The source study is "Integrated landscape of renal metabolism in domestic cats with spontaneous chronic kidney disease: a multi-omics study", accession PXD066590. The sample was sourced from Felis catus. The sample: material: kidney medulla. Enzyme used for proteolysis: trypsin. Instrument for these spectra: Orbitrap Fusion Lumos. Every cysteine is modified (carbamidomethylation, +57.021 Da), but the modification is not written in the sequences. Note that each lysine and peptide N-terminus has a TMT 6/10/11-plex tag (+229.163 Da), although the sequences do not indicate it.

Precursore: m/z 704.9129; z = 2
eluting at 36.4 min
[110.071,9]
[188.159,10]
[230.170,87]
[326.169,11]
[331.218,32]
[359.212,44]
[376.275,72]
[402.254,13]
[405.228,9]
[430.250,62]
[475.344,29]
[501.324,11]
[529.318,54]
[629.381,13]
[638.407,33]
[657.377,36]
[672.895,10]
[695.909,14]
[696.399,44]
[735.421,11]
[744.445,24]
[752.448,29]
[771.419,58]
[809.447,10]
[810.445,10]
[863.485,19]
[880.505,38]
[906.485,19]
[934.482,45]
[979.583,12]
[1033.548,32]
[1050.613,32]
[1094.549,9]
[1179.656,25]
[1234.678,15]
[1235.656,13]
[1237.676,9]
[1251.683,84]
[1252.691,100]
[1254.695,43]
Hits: {"EAVQNYVK": "99%"}
Chemical formula: C58[13C]8H107N13[15N]2O18
Precursor mass error: -1.1 ppm
Backbone bonds with an ion: 7 of 7
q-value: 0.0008
From protein: thioredoxin-disulfide reductase (NADPH) (TXNRD2, A0ABI7ZIH2)
Protein's organism: Felis catus
Specificity: one end was not made by the enzyme
Order taken from the database: none
Matched peaks: 376.275 y1; 475.344 y2; 638.407 y3; 752.448 y4; 880.505 y5; 979.583 y6; 1050.613 y7; 359.212 b1; 430.250 b2; 529.318 b3; 657.377 b4; 771.419 b5; 934.482 b6; 1033.548 b7; 735.421 y4-NH3; 863.485 y5-NH3; 331.218 a1; 402.254 a2; 501.324 a3; 629.381 a4; 906.485 a6; 695.909 precursor-H2O 2+; 696.399 precursor-NH3 2+; 230.170 whole tag